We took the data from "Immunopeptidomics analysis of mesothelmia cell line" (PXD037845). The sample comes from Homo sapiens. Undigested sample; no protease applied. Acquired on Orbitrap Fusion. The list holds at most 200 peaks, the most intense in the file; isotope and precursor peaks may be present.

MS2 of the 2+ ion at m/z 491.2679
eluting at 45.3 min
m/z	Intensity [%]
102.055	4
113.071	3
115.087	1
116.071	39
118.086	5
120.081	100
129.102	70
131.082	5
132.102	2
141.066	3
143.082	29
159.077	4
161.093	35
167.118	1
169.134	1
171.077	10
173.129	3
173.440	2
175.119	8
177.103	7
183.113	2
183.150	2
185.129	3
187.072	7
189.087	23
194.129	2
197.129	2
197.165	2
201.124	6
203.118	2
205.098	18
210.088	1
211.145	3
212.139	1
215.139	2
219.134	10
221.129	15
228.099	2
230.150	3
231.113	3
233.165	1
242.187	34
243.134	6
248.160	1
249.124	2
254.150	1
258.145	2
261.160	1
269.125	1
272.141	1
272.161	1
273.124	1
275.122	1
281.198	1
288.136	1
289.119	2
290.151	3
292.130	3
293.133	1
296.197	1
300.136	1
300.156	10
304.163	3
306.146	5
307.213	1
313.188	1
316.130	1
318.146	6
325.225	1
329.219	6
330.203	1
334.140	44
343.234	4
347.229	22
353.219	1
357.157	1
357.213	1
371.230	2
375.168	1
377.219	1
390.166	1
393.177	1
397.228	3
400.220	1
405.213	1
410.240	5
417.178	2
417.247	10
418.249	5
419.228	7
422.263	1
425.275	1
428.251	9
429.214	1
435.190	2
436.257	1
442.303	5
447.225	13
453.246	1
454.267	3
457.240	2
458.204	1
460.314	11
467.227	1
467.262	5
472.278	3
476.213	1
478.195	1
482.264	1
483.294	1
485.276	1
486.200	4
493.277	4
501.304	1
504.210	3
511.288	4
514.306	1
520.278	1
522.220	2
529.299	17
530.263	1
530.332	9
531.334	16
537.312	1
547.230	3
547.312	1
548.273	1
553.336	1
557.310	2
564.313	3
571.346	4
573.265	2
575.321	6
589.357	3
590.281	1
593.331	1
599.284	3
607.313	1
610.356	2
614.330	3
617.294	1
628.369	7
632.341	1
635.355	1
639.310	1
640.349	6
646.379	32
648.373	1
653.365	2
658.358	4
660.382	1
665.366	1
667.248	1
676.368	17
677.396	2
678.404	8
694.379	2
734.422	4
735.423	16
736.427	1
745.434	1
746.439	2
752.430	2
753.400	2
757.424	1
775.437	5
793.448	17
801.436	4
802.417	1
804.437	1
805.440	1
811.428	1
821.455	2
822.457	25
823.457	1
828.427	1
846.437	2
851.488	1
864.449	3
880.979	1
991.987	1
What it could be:
#1 STFGELKTV (99%)
Mods: none
Formula: C44H72N10O15
Precursor error: +3.4 ppm
Bond coverage: 7 of 8
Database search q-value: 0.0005
Protein: Probable RNA-binding protein 19 (RBM19, Q9Y4C8)
Residues: 853-861
Observed mass: 980.521 Da
Identified fragments:
102.055: Imm-E
118.086: y1
120.081: Imm-F
161.093: a2
171.077: b2-H2O
189.087: b2
201.124: y2-H2O
219.134: y2
288.136: internal TFG-H2O
300.156: internal GEL
306.146: internal TFG
316.130: internal FGE-H2O
318.146: b3-H2O
325.225: internal LKT-H2O
329.219: y3-H2O
330.203: y3-NH3
334.140: internal FGE
343.234: internal LKT
347.229: y3
353.219: internal ELK-H2O
371.230: internal ELK
375.168: b4-H2O
393.177: b4
397.228: y7(2+)
428.251: internal GELK
435.190: internal TFGE
442.303: y4-H2O
447.225: internal FGEL
460.314: y4
472.278: internal ELKT
482.264: precursor-H2O(2+)
504.210: b5-H2O
522.220: b5
571.346: y5-H2O
589.357: y5
617.294: b6-H2O
628.369: y6-H2O
646.379: y6
775.437: y7-H2O
793.448: y7
846.437: b8-H2O
864.449: b8